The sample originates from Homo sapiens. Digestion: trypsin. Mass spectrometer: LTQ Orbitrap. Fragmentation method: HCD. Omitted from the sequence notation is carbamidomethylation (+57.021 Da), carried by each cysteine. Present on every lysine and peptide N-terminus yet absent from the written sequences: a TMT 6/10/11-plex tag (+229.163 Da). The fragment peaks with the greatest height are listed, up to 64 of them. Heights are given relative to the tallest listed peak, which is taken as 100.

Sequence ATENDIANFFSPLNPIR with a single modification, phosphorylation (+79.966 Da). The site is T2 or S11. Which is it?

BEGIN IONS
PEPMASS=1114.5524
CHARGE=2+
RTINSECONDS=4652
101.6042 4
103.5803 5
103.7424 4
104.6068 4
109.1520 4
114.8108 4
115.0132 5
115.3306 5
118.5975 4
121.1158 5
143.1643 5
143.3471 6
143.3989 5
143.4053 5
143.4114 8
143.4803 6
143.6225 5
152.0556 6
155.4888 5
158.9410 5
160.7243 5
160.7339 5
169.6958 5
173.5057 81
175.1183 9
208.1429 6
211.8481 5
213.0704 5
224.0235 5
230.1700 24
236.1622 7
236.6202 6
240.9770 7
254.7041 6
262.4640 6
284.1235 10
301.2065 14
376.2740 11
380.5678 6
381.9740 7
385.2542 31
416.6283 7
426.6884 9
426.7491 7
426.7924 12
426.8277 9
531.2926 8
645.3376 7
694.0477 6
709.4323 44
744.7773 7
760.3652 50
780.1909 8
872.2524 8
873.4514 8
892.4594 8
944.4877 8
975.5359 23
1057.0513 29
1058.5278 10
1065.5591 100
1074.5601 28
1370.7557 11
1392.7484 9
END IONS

Site assignment: S11 (ATENDIANFFS(ph)PLNPIR). The assignment to S11 agrees with b5 at 760.3652, b6 at 873.4514 and b8 at 1058.5278, while the assignment to T2 does not.

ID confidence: confident
Explained peaks:
* 1065.5591 = p-H3PO4++
* 760.3652 = b5
* 709.4323 = y6
* 385.2542 = y3
* 230.1700 = intact tag
* 301.2065 = b1
* 1370.7557 = y12-H3PO4
* 1058.5278 = b8
* 175.1183 = y1
* 873.4514 = b6
* 531.2926 = b3
* 944.4877 = b7
* 645.3376 = b4